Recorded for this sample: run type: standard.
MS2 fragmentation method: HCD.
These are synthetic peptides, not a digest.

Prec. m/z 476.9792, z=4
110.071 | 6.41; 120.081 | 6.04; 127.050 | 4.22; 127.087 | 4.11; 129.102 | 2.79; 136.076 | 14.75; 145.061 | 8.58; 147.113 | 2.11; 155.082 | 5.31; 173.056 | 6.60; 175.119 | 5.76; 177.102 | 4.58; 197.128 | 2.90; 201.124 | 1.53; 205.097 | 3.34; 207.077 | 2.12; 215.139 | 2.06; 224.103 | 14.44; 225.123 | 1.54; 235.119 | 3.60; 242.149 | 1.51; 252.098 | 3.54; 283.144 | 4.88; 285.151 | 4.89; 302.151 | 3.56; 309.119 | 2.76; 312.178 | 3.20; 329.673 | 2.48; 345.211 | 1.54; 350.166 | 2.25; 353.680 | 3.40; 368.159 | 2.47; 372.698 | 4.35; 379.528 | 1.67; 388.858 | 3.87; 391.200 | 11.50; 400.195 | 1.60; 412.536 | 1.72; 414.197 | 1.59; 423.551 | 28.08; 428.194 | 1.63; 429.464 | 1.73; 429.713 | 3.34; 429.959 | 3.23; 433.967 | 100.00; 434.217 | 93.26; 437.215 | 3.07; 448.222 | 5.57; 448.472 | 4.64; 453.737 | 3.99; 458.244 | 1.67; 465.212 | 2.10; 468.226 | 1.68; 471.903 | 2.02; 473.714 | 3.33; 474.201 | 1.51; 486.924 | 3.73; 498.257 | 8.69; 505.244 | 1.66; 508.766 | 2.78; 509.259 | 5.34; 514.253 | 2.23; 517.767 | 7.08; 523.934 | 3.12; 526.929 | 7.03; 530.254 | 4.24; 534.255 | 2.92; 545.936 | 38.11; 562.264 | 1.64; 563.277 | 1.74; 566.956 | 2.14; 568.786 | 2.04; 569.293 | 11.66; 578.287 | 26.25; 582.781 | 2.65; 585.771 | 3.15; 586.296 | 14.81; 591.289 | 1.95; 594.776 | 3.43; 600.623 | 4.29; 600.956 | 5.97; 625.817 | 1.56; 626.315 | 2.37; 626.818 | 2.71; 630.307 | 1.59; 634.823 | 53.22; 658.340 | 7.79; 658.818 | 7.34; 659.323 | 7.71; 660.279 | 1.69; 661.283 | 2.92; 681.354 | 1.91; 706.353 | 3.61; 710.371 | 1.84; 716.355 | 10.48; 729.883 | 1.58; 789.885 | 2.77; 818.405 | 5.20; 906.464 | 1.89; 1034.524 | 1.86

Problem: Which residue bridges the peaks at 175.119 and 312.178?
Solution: Observed 137.059, residue mass 137.059, matched to histidine (H).

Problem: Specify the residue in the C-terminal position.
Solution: Arginine, symbol R.

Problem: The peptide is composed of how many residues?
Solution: 16 amino acid residues.

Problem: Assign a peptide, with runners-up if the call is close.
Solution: DGPGFYPHQSLHAWHR
Probability: 0.99

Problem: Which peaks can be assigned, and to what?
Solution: 433.967 y(14)++++; 434.217 y(14)++++ isotope; 634.823 y(10)++; 545.936 y(13)+++; 423.551 y(10)+++; 578.287 y(14)+++; 586.296 y(9)++; 136.076 Imm-Y; 569.293 y(4)+; 391.200 y(9)+++; 716.355 y(11)++; 498.257 y(3)+; 145.061 a(2)+; 517.767 y(8)++; 526.929 y(12)+++; 173.056 b(2)+; 110.071 Imm-H; 120.081 Imm-F; 175.119 y(1)+; 448.222 y(15)++++; 509.259 y(8)-NH3++; 155.082 GP internal; 818.405 y(13)++; 285.151 y(4)++; 448.472 y(15)++++ isotope; 177.102 GF-CO internal; 127.087 GP-CO internal; 453.737 y(7)++; 706.353 y(5)+; 235.119 PH internal; 302.151 PGF internal; 252.098 b(3)-H2O+; 353.680 y(5)++; 205.097 GF internal; 312.178 y(2)+; 508.766 y(8)-H2O++; 789.885 y(12)++; 309.119 b(4)-H2O+; 626.818 y(10)-NH3++ isotope; 368.159 GFY internal; 626.315 y(10)-NH3++; 465.212 PGFY internal; 906.464 y(7)+; 1034.524 y(8)+; 562.264 PGFYP internal; 625.817 y(10)-H2O++; 201.124 SL internal; 474.201 b(5)+